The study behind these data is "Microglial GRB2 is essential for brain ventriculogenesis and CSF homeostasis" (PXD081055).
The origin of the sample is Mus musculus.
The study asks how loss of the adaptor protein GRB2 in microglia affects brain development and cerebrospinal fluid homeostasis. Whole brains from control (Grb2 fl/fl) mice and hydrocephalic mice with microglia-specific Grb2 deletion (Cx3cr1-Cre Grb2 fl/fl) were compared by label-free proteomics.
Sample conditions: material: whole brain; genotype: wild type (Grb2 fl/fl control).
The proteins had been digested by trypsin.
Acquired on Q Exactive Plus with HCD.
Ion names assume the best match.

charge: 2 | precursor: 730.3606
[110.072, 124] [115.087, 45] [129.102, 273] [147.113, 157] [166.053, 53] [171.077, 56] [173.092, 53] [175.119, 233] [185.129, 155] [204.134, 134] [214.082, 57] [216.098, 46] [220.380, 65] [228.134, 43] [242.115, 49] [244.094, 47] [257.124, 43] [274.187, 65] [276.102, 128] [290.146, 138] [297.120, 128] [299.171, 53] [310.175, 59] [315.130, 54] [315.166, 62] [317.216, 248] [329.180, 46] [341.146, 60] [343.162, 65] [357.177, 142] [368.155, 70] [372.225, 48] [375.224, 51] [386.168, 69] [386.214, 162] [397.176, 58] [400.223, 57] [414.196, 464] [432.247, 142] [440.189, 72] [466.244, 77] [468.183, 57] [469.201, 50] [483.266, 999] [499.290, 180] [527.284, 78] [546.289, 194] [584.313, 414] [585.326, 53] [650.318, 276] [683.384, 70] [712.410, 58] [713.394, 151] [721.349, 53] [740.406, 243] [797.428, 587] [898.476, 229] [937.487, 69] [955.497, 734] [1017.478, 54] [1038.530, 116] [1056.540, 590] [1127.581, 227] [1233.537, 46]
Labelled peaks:
173.09,internal TA
175.12,y1
214.08,b3-H2O
216.10,internal GTG
315.13,b4-H2O
315.17,internal TGGV
386.17,b5-H2O
386.21,y4
466.24,y5-NH3
483.27,y5
584.31,y6
683.38,y7
721.35,precursor-H2O²⁺
740.41,y8
797.43,y9
898.48,y10
937.49,y11-H2O
955.50,y11
1038.53,y12-H2O
1056.54,y12
1127.58,y13
Putative peptide: GSSTATGTGGVTPPGGR
ID confidence: confident, 99%
Modifications: none; Theoretical neutral mass: 1458.7063 Da; Mass error: +0.2 ppm; Explained intensity: 53%; Bonds covered: 11 of 16; Measured neutral mass: 1458.707 Da